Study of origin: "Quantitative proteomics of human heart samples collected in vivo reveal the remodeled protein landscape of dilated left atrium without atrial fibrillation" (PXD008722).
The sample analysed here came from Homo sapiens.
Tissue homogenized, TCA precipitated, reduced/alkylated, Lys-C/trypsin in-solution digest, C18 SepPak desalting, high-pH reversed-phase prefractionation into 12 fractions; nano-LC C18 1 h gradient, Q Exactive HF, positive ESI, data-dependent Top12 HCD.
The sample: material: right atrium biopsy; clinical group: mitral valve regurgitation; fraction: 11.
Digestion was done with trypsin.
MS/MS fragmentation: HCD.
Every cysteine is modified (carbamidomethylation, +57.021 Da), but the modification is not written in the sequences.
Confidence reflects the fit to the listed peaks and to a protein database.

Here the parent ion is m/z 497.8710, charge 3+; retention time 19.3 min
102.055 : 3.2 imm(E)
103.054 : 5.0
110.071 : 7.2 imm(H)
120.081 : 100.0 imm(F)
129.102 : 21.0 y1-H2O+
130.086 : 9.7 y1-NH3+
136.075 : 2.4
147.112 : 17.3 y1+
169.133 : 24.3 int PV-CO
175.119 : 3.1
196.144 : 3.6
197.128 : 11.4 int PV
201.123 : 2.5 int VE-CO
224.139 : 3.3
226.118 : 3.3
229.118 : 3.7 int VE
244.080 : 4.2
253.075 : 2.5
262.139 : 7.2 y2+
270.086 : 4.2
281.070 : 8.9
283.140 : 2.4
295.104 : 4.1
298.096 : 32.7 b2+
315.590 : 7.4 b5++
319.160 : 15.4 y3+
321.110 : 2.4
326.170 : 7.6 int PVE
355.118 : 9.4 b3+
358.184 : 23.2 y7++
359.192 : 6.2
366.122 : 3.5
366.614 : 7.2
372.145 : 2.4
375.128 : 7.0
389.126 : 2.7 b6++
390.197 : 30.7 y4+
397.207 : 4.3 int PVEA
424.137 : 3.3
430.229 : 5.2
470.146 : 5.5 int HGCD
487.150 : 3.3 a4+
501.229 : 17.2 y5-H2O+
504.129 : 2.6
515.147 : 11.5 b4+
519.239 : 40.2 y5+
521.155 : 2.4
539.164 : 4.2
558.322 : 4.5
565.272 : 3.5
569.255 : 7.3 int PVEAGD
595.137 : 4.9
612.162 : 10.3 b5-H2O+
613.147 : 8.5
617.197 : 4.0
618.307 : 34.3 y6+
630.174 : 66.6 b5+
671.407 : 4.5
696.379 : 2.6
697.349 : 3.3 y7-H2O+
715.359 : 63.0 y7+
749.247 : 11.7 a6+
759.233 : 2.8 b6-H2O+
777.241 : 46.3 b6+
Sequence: CHGCDFPVEAGDK (prob. 99%)
Mods: only the fixed ones
Intensity explained: 84%
From protein: LIM domain-binding protein 3 (LDB3, O75112)
Residues: 669-681
Species: Homo sapiens
Neutral mass: 1490.591 Da
Residues whose order the peaks leave open: C1-H2